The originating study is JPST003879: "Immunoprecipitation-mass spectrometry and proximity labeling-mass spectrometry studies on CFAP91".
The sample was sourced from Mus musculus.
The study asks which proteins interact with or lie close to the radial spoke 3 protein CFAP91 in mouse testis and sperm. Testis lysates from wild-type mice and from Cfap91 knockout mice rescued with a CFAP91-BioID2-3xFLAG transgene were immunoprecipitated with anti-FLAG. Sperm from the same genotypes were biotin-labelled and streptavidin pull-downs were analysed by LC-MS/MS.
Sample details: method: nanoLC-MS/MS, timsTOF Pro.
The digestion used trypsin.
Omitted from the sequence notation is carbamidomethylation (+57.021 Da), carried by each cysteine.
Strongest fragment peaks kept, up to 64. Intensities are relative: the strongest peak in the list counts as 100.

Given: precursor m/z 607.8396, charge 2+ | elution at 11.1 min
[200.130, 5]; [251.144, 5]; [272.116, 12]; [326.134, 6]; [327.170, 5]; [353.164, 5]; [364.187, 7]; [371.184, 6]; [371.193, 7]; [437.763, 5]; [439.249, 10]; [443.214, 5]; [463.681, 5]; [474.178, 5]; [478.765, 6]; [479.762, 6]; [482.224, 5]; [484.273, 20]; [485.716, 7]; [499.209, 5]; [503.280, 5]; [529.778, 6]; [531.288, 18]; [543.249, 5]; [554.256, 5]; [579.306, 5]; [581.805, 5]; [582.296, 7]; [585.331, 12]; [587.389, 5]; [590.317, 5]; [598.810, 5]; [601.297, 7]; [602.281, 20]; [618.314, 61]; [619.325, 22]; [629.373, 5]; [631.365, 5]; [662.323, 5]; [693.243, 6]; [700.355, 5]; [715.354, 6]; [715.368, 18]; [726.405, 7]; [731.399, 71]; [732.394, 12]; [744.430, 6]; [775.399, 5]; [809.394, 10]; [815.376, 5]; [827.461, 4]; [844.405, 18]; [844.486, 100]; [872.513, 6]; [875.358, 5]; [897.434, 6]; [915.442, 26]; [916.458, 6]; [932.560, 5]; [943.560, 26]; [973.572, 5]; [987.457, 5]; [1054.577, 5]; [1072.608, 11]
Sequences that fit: {"AAEVLISQLDR": "very strong"}
Modifications: none
Chemical formula: C52H91N15O18
Calculated mass: 1213.6667 Da
Bonds covered: 6 of 10
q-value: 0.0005
Protein: Cytoplasmic dynein 2 heavy chain 1 (Dync2h1, Q45VK7)
Observed mass: 1213.665 Da
Ions assigned:
371.193 → b4
484.273 → b5
531.288 → y4
601.297 → y5-NH3
618.314 → y5
731.399 → y6
827.461 → y7-NH3
844.486 → y7
943.560 → y8
1054.577 → y9-H2O
1072.608 → y9